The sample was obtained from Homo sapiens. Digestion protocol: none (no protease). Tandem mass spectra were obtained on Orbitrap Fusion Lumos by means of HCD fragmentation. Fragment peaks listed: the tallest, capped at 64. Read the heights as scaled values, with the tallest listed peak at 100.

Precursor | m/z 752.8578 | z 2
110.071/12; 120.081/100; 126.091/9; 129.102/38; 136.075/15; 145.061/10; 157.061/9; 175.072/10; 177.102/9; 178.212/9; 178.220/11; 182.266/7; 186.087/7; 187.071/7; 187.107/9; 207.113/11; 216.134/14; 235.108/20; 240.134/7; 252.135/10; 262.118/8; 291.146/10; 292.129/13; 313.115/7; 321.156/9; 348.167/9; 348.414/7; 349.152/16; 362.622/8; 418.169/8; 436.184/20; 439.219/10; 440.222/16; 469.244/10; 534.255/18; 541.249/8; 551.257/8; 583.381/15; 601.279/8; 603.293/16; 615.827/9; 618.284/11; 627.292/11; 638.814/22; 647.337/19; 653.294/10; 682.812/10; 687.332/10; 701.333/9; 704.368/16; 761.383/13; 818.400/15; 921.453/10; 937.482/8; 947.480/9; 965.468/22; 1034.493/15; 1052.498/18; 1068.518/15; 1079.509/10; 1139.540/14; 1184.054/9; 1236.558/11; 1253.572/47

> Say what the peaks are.
  252.135 y2 +FS-(amid)
  175.072 b2 +SS
  534.255 b6
  647.337 b7 +L
  704.368 b8 +G
  761.383 b9 +G
  818.400 b10 +G
  965.468 b11 +F
  1052.498 b12 +S
  1139.540 b13 +S
  1253.572 b15 +GG
  627.292 b15²⁺
  291.146 y3-H2O
  348.167 y4-H2O
  157.061 b2-H2O
  687.332 b8-NH3
  1034.493 b12-H2O
  1236.558 b15-NH3
  618.284 b15-H2O²⁺
  937.482 a11
  145.061 internal GS
  207.113 internal FS-CO
  216.134 internal SK
  235.108 internal FS
  262.118 internal GGF
  292.129 internal GFS
  349.152 internal GGFS
  120.081 F immonium

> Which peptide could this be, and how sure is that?
SSSKGSLGGGFSSGGFS-(amid) [very high, 99%]

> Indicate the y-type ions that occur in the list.
y2.

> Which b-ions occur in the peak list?
b2, b6, b7, b8, b9, b10, b11, b12, b13 and b15.